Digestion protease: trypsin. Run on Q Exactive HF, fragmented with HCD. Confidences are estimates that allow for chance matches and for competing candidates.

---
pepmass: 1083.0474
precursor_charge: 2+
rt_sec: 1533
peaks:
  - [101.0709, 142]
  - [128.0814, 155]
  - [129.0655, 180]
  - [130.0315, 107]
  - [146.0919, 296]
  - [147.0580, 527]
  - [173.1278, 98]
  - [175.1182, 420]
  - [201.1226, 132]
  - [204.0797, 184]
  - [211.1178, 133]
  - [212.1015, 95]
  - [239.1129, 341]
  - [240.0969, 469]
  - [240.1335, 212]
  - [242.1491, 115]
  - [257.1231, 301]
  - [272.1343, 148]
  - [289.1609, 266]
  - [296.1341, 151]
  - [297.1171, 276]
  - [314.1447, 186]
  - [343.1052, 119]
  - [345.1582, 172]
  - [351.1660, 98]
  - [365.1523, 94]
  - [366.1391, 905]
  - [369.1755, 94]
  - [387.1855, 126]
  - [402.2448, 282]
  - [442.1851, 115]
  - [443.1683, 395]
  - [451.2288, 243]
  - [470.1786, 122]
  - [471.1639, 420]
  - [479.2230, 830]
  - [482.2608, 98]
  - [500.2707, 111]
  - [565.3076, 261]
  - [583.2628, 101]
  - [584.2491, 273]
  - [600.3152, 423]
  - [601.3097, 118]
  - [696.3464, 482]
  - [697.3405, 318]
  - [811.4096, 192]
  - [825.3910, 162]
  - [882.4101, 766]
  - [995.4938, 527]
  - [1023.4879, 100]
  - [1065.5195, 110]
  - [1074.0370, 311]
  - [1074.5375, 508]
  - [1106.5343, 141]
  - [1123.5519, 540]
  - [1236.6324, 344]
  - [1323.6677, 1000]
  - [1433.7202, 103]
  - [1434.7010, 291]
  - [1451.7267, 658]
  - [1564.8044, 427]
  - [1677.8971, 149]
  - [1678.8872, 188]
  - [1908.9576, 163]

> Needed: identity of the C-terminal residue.
R (arginine).

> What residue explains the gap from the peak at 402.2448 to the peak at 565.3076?
Difference 163.0628, in line with tyrosine (Y) (residue mass 163.0633).

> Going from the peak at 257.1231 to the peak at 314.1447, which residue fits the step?
The match is glycine (G): gap 57.0216, residue mass 57.0215.

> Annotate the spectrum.
ion	m/z
y1 +R	175.12
y2 +N	289.16
y3 +L	402.24
y4 +Y	565.31
y5 +M	696.35
y6 +E	825.39
y7 +G	882.41
y8 +L	995.49
y9 +Q	1123.55
y10 +L	1236.63
y11 +S	1323.67
y12 +Q	1451.73
y13 +L	1564.80
y14 +L	1677.90
y16 +GC[Propionamide]	1908.96
b2 +QQ	257.12
b3 +G	314.14
y2-NH3	272.13
y9-NH3	1106.53
y12-H2O	1433.72
y12-NH3	1434.70
b2-H2O	239.11
b2-NH3	240.10
b3-H2O	296.13
b3-NH3	297.12
b4-H2O	470.18
b4-NH3	471.16
b5-H2O	583.26
b5-NH3	584.25
a1	101.07
p-H2O++	1074.04
p-NH3++	1074.54
internal SL-CO	173.13
internal SL	201.12
internal LQ	242.15
internal GC[Propionamide]L	345.16
y14 iso1	1678.89

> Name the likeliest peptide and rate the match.
QQGC[Propionamide]LLQSLQLGEMYLNR (confidence 90%)

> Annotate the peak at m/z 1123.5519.
The peak at m/z 1123.5519 comes from y9, that is, the last 9 residues (QLGEMYLNR), charge 1+.

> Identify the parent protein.
NACHT, LRR and PYD domains-containing protein 3 (Nlrp3, Q8R4B8), residues 992 to 1009.